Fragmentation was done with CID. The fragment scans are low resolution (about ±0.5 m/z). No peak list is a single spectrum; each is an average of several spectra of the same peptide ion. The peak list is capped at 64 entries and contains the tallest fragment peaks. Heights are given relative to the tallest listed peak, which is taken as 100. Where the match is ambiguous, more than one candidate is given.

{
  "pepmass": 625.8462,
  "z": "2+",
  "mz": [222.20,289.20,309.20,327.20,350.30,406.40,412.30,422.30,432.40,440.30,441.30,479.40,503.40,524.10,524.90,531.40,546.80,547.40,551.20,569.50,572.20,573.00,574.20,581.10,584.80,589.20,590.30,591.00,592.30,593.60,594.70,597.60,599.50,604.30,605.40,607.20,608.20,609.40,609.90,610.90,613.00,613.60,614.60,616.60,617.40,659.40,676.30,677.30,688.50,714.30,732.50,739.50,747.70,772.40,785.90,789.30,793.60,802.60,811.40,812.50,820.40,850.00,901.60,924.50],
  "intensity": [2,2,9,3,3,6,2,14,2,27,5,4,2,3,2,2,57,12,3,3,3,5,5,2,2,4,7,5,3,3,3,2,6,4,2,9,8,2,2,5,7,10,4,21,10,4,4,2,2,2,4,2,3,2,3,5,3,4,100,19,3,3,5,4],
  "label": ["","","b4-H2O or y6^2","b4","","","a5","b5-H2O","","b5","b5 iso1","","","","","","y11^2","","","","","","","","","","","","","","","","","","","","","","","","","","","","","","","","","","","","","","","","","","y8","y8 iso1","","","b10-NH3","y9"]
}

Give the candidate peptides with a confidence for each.
1. SAPALPPLGNASR	near certain, 99%